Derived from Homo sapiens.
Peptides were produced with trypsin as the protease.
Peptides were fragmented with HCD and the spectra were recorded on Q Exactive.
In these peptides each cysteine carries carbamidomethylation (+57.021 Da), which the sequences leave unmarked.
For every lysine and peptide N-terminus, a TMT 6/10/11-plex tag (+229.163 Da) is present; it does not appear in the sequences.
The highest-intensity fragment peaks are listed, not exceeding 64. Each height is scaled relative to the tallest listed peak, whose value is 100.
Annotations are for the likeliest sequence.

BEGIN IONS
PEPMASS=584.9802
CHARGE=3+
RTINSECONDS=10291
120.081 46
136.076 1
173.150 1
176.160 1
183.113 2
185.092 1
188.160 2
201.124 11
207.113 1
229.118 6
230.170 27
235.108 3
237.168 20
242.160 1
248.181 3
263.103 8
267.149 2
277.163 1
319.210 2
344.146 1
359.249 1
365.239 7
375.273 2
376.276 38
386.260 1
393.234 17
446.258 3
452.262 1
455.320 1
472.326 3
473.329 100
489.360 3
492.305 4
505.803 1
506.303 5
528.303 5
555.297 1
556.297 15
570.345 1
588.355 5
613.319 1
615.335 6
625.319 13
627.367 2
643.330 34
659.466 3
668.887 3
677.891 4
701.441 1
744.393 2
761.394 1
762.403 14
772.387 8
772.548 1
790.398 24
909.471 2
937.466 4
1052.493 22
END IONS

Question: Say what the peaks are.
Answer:
120.081  immonium F
136.076  immonium Y
201.124  internal DL-28
207.113  internal SF-28
229.118  internal DL
230.170  tag ion
235.108  internal SF
237.168  y2^2+
263.103  internal FD
344.146  internal DLD
359.249  y1-17
365.239  a1
376.276  y1
393.234  b1
455.320  y2-18
473.329  y2
528.303  a2
556.297  b2
570.345  y3-18
588.355  y3
615.335  a3
625.319  b3-18
643.330  b3
701.441  y4
762.403  a4
772.387  b4-18
790.398  b4
909.471  a5
937.466  b5
1052.493  b6

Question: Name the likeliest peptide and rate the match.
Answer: YYSFFDLDPK
Confidence: firm, 99%
Alternative assignments: -